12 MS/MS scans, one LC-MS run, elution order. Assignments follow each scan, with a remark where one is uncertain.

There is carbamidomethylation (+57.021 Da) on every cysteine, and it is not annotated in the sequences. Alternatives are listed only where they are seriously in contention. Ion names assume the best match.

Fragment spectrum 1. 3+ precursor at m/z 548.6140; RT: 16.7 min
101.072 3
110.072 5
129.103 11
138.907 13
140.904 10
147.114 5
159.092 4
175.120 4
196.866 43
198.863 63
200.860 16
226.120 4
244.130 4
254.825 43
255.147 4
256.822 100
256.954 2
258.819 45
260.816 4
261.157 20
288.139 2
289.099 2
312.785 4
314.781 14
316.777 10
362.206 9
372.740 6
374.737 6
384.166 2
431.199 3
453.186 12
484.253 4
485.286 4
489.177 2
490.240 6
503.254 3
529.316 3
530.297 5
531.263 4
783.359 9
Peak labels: -
Candidate: no confident match
Precursor neutral mass: 1642.820 Da

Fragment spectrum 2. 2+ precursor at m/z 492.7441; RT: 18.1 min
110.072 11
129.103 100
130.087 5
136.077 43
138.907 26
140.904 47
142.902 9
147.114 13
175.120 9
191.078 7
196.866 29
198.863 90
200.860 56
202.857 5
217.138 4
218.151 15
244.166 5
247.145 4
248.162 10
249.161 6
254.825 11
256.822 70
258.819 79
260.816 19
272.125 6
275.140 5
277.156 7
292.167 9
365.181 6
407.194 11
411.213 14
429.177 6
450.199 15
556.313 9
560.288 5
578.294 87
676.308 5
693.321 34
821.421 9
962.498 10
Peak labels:
y(1)	147.11
y(2)	244.17
y(5)	556.31
y(6)	693.32
y(7)	821.42
y(7) 2+	411.21
b(2)	292.17
b(3)	429.18
y(1)-H2O	129.10
y(1)-NH3	130.09
b(2)-NH3	275.14
imm Y	136.08
Candidate: YKDPQSPK, carrying a sodium ion in place of a proton (+21.982 Da) at an undetermined site - likely
Precursor neutral mass: 983.474 Da

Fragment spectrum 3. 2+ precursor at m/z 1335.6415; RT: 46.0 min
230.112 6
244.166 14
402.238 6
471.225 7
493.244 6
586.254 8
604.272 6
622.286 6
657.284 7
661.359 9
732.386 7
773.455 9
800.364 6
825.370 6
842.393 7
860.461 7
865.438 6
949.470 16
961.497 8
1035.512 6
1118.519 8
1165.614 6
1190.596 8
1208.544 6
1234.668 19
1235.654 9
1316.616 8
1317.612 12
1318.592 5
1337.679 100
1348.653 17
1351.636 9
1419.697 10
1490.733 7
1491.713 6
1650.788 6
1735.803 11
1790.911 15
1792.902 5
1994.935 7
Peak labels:
y(2)	244.17
y(4)	402.24
y(7)	661.36
y(8)	732.39
y(10)	860.46
y(11)	961.50
y(14)	1190.60
y(16)	1348.65
y(17)	1419.70
y(18)	1490.73
y(24)	1994.94
b(3)	230.11
b(7)-H2O	586.25
b(8)-H2O	657.28
Candidate: SAATSDAAGTTSGTAAGTSAATGAATGTSAPK at M+1 - very likely
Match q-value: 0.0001 | Protein match: NAD(P)H quinone oxidoreductase YCP4 (YCP4, A0A1D8PT03) | Organism: Candida albicans | Precursor neutral mass: 2669.268 Da (M+1 peak) | Order not shown by the fragments: S1-A3, T4-A8, G9-T14, G17-T18, S19-A21, G23-A24, T26-T28, S29-A30, P31-K32

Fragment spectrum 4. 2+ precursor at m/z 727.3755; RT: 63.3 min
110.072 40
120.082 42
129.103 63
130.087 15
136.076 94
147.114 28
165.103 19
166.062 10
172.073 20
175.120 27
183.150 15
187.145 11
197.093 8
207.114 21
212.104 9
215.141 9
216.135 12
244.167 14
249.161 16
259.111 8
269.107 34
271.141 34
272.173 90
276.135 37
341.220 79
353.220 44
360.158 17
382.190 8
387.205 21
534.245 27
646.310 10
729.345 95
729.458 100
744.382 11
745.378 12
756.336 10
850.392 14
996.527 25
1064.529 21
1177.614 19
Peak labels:
y(1)	175.12
y(7)	850.39
y(9)	1064.53
y(10)	1177.61
b(2)	276.14
b(2)-NH3	259.11
imm F	120.08
Candidate: FQITLSDESKER at M+1 - very likely
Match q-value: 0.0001 | Protein match: Tom7p (TOM7, A0A1D8PQY9) | Organism: Candida albicans | Precursor neutral mass: 1452.736 Da (M+1 peak) | Order not shown by the fragments: F1-Q2, T4-L5, S6-E11

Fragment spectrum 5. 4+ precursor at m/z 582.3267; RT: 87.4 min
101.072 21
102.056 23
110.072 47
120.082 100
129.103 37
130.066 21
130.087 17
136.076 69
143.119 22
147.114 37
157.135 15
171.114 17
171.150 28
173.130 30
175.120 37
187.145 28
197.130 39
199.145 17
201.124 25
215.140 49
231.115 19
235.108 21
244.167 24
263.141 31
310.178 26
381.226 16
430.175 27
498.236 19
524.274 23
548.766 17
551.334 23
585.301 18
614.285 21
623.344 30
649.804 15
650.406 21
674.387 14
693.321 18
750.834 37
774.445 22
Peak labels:
y(1)	147.11
y(2)	244.17
y(3)	381.23
y(5)	551.33
y(6)	650.41
b(2)	215.14
y(1)-H2O	129.10
y(1)-NH3	130.09
b(2)-H2O	197.13
a(2)	187.15
imm E	102.06
imm H	110.07
imm F	120.08
Candidate: LTVATTRPETIFGDTAVAVHPK at M+2 - very likely
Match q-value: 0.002 | Protein match: valine--tRNA ligase (VAS1, A0A1D8PHR0) | Organism: Candida albicans | Precursor neutral mass: 2325.278 Da (M+2 peak) | Order not shown by the fragments: L1-T2, V3-A16, A18-V19

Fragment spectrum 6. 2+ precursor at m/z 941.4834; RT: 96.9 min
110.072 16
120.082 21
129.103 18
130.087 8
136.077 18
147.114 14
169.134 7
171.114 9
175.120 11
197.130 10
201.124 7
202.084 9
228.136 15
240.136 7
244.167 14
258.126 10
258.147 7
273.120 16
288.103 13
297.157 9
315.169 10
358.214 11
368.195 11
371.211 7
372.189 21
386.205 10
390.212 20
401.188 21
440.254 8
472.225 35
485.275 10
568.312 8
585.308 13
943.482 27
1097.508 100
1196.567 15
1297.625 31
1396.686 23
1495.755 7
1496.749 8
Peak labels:
y(1)	175.12
y(3)	390.21
y(9)	1097.51
y(10)	1196.57
y(11)	1297.63
y(12)	1396.69
y(13)	1495.76
b(2)	228.14
b(3)	315.17
b(4)	386.21
b(5)	485.28
b(3)-H2O	297.16
b(4)-H2O	368.20
VP-CO internal	169.13
AV internal	171.11
VP internal	197.13
VT internal	201.12
NS internal	202.08
SAV-H2O internal	240.14
SAV internal	258.15
NSA internal	273.12
NSAV internal	372.19
imm F	120.08
imm Y	136.08
y(13) iso1	1496.75
Candidate: INSAVVTVPAYFNDSQR at M+1 - near certain
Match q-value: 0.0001 | Protein match: Hsp70 family ATPase (SSQ1, A0A1D8PRH1) | Organism: Candida albicans | Precursor neutral mass: 1880.952 Da (M+1 peak) | Order not shown by the fragments: I1-N2, P9-D14, S15-Q16

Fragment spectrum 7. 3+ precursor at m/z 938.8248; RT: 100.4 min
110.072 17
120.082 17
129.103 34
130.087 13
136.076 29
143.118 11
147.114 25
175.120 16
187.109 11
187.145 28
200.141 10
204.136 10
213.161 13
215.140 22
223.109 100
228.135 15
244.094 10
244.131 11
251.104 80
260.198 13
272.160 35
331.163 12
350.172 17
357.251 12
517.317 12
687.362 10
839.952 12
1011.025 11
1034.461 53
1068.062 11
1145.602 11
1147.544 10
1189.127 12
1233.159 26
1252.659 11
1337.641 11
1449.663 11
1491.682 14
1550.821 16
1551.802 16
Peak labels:
y(1)	147.11
y(2)	260.20
y(4)	517.32
y(11)	1252.66
y(14)	1550.82
y(15) 2+	839.95
y(18) 2+	1011.03
y(21) 2+	1145.60
y(22) 2+	1189.13
b(2)	251.10
b(3)	350.17
y(1)-H2O	129.10
y(1)-NH3	130.09
a(2)	223.11
VS internal	187.11
IN-CO internal	200.14
VI internal	213.16
IN internal	228.14
DK internal	244.13
VSSG internal	331.16
imm H	110.07
imm Y	136.08
Candidate: SYVSSGVINLDKPSNPSSHEVVAWIK at M+1 - very likely
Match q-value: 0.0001 | Protein match: H/ACA ribonucleoprotein complex subunit CBF5 (CBF5, O43101) | Organism: Candida albicans | Precursor neutral mass: 2813.453 Da (M+1 peak) | Order not shown by the fragments: S1-Y2, G6-I8, N9-D11, P13-N15, P16-V22, A23-W24

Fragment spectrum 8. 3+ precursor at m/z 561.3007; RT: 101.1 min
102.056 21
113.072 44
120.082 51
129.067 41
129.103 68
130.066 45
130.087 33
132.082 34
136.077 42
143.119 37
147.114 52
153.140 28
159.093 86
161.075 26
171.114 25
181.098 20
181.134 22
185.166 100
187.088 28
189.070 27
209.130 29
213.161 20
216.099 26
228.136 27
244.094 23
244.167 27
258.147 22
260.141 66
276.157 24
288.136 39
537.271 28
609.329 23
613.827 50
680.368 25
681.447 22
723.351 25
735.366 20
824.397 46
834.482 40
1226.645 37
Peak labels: -
Candidate: not identified
Precursor neutral mass: 1680.880 Da

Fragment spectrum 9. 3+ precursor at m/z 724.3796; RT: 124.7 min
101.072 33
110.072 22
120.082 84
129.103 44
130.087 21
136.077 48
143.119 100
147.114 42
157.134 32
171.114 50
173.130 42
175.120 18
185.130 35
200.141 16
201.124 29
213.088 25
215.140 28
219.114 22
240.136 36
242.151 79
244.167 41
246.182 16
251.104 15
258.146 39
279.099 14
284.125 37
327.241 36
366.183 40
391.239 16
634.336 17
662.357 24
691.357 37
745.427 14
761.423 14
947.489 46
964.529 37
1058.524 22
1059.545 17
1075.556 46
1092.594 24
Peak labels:
y(1)	175.12
y(6)	634.34
y(7)	691.36
b(2)	171.11
b(3)	258.15
b(3)-H2O	240.14
a(2)	143.12
imm H	110.07
imm F	120.08
Candidate: AVSIEHLILSNNGMGPFAGSR at M+1 - very likely
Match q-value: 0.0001 | Protein match: GTPase-activating protein (RNA1, A0A1D8PJD7) | Organism: Candida albicans | Precursor neutral mass: 2170.117 Da (M+1 peak) | Order not shown by the fragments: A1-V2, I4-M14, P16-S20

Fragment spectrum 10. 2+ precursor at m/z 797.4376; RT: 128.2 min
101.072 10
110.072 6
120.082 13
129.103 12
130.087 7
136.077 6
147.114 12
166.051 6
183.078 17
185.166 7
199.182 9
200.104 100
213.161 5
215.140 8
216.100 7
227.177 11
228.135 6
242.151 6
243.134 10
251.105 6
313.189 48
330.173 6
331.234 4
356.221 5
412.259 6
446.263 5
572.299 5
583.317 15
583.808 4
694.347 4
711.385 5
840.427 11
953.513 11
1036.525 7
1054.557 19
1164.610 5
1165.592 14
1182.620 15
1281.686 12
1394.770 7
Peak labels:
y(1)	147.11
y(3)	331.23
y(4)	446.26
y(5)	583.32
y(6)	711.39
y(7)	840.43
y(8)	953.51
y(9)	1054.56
y(10)	1182.62
y(11)	1281.69
y(12)	1394.77
b(2)	200.10
b(3)	313.19
b(4)	412.26
y(1)-H2O	129.10
y(1)-NH3	130.09
y(10)-H2O	1164.61
y(10)-NH3	1165.59
b(2)-NH3	183.08
LV-CO internal	185.17
LV internal	213.16
TL internal	215.14
VQ internal	228.14
QL internal	242.15
LE internal	243.13
imm Q	101.07
imm H	110.07
Candidate: AQLVQTLEQHDALK - near certain
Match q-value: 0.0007 | Protein match: ATP synthase subunit alpha (ATP1, A0A1D8PDC4) | Organism: Candida albicans | Precursor neutral mass: 1592.861 Da | Order not shown by the fragments: A1-Q2, A12-L13

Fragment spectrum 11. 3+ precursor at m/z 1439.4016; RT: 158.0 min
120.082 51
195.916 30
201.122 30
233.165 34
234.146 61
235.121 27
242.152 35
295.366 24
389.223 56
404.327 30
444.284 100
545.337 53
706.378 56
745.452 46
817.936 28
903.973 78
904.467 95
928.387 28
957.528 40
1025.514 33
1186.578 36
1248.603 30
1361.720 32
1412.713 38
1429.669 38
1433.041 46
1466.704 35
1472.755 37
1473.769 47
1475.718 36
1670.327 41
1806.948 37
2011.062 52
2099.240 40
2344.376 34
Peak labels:
y(2)	234.15
y(4)	444.28
y(5)	545.34
y(7)	745.45
y(9)	957.53
y(14)	1473.77
y(17)	1806.95
y(17) 2+	903.97
b(3)	389.22
b(13)	1466.70
b(30)-NH3 2+	1670.33
a(2)	233.17
PH internal	235.12
LQ internal	242.15
imm F	120.08
y(17) 2+ iso1	904.47
Candidate: FLQADEGAEYDKVIEINLSELEPHVNGPFTPDLSTPISK at M+3 - toss-up or FLQADEGAEYDKVIEIN(+0.98)LSELEPHVNGPFTPDLSTPISK at M+2 - long shot
Precursor neutral mass: 4315.183 Da (M+3 peak)

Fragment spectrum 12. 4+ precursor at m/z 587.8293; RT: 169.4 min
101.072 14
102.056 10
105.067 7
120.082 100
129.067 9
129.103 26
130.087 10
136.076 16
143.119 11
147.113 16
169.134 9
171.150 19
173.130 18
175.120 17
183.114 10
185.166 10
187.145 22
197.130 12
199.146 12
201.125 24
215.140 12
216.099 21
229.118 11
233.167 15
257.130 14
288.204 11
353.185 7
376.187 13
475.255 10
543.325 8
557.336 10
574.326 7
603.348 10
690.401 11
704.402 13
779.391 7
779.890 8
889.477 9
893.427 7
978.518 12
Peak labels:
y(1)	147.11
y(5)	557.34
b(3)	376.19
b(4)	475.26
b(5)	574.33
y(1)-H2O	129.10
y(1)-NH3	130.09
y(2)-NH3	201.13
a(2)	233.17
imm E	102.06
imm F	120.08
Candidate: FIDVVPVLTDLSTDFKPELAK at M+1 - very likely
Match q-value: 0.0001 | Protein match: Elf1p (ELF1, A0A1D8PTY4) | Organism: Candida albicans | Precursor neutral mass: 2347.288 Da (M+1 peak) | Order not shown by the fragments: F1-D3, P6-K16, P17-A20

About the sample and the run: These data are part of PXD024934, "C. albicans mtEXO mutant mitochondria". The biological material was derived from Candida albicans. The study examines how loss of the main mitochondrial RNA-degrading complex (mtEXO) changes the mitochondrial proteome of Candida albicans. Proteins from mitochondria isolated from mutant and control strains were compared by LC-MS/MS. The sample: material: isolated mitochondria; extract: FASP trypsin digest. Proteolytic enzyme: trypsin. MS instrument: LTQ Orbitrap Elite | fragmentation: HCD.